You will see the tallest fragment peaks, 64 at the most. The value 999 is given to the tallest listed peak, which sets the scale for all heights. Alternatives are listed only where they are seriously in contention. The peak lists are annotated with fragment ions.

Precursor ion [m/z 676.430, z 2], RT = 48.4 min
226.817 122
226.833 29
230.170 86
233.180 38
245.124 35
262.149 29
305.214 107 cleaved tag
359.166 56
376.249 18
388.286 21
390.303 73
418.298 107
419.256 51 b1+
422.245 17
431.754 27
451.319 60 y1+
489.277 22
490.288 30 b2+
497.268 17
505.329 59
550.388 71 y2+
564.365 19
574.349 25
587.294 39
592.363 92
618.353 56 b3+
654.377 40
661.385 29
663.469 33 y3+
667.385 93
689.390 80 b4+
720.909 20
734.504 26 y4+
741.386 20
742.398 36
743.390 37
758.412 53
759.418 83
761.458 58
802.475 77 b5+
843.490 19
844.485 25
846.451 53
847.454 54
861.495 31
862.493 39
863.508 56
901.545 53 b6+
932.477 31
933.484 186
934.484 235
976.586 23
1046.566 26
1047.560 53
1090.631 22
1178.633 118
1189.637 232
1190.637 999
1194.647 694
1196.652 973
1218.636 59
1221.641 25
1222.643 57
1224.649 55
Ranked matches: {"(tmtpro)-NAQAIVK(tmtpro)": "highly likely, 90%"}
Modifications: a TMTpro tag on the N-terminus and a TMTpro tag on K7 | Chemical formula: C48[13C]14H108N12[15N]4O16 | Monoisotopic mass: 1350.8480 Da | Share of listed intensity explained: 11% | Backbone bonds with an ion: 6 of 6
Likely interfering peptide: (tmtpro)-LSSPATLNSR, charge 2, m/z 675.39; its peaks: 262.15 y2+ | 489.28 y4+ | 505.33 b2+ | 592.36 b3+ | 758.41 y7+ | 861.50 b6+ | 932.48 y9+

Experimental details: Digestion of the proteins employed trypsin. The mass spectrometer used for acquisition was Orbitrap Fusion Lumos.